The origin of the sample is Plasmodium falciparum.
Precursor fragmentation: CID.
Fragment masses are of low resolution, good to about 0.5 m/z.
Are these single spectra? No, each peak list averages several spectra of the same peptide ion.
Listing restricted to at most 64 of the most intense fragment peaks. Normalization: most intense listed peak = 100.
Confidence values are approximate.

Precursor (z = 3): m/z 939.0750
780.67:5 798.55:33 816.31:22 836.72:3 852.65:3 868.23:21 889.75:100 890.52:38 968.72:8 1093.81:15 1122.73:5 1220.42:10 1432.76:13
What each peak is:
y12	1432.76
y13++ +Y	798.55
y16++ +NLI	968.72
y18++ +HL	1093.81
y20+++ +ME	816.31
b10	1220.42
y22-H3PO4+++	868.23
b10-H3PO4	1122.73
Candidates:
1. DS[+79.9663]SMEHLNLIYPINSHMENTFDK, very low
2. DSS[+79.9663]MEHLNLIYPINSHMENTFDK, very low